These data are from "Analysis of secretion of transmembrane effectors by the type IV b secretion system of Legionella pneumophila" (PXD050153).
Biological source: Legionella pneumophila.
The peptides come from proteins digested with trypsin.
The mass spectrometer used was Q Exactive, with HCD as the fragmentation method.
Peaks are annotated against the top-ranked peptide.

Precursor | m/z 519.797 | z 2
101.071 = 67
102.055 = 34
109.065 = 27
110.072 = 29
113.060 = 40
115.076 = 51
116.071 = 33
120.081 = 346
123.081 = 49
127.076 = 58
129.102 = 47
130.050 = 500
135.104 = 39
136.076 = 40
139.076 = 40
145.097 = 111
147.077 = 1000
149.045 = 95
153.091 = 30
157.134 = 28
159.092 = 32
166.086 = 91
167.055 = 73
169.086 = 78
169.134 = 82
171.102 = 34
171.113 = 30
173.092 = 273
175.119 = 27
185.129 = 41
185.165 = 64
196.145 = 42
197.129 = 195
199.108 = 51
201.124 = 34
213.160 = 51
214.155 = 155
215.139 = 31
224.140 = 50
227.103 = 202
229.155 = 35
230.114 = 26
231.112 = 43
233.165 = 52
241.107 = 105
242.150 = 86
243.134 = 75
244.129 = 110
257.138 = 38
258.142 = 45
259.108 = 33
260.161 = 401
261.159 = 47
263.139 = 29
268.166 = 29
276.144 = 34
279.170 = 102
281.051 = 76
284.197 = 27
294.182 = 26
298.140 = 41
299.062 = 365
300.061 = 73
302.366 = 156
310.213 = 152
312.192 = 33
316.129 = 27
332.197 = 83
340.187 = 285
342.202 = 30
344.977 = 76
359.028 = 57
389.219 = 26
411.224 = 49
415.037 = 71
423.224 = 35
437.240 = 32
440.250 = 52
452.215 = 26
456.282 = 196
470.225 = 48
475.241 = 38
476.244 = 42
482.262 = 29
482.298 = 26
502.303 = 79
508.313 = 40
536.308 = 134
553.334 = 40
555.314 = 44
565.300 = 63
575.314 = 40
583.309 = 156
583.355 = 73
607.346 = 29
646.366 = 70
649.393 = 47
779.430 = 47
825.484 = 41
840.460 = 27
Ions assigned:
y1 +Q: 147.077
y2 +I: 260.161
y4 +PV: 456.282
b2 +TA: 173.092
b3 +A: 244.129
b5 +PQ[Deamidated]: 470.225
b6 +L: 583.309
b8 +PV: 779.430
y1-NH3: 130.050
y2-H2O: 242.150
y2-NH3: 243.134
y3-NH3: 342.202
b5-H2O: 452.215
b6-H2O: 565.300
a2: 145.097
a6: 555.314
internal APQ[Deamidated]: 298.140
internal LPV: 310.213
internal PQ[Deamidated]L: 340.187
internal APQ[Deamidated]L: 411.224
internal PQ[Deamidated]LP: 437.240
internal PQ[Deamidated]LPV: 536.308
internal PQ[Deamidated]LPVI: 649.393
immonium Q: 101.071
Top candidate: TAAPQ[Deamidated]LPVIQ, 0.98
Mods: deamidation on Q5 | Molecular formula: C47H79N11O15 | Explained intensity: 46% | Bonds covered: 6 of 9 | Order not shown by the fragments: T1-A2, P4-Q5, P7-V8